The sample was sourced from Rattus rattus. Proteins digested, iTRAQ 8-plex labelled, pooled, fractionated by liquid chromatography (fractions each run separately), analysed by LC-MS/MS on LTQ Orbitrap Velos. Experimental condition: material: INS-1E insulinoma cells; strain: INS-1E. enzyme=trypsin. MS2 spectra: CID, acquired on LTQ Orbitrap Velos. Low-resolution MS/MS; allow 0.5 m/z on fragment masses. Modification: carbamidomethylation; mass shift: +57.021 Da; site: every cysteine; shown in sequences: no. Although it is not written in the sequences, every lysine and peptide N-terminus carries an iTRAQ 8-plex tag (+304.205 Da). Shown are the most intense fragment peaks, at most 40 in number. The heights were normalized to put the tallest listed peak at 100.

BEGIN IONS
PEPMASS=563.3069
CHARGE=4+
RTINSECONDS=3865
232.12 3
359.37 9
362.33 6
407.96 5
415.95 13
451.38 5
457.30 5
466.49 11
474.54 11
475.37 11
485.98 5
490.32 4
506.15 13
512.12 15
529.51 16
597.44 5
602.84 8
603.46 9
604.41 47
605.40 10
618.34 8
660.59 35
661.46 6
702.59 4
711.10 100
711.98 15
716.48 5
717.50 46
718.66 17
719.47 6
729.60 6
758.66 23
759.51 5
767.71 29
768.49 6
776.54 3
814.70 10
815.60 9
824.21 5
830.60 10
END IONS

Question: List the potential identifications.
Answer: GLEILTDM[+15.9949]SRPVQLSDR (0.99)

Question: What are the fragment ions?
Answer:
359.37 y6^2+ or b4^2+
362.33 b1
407.96 y7^2+
415.95 b5^2+
466.49 b6^2+
474.54 y12^3+
475.37 b2
485.98 y8^2+
490.32 y4
512.12 y13^3+
529.51 y9^2+
597.44 b8^2+
602.84 y10^2+
604.41 b3
605.40 b3 isotope
618.34 y5
660.59 y11^2+
711.10 y12^2+
717.50 b4 or y6
758.66 b11-H2O^2+ or y13-H2O^2+
767.71 b11^2+ or y13^2+
824.21 y14^2+
830.60 b5

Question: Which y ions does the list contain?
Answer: y4, y5, y7, y8, y9, y10, y11, y12, y13 and y14.

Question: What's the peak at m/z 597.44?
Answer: Peak at m/z 597.44, assigned b8^2+: the first 8 residues (GLEILTDM), charge 2+.

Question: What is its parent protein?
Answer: T-complex protein 1 subunit delta (Cct4, Q7TPB1, Rattus norvegicus), residues 144 to 160.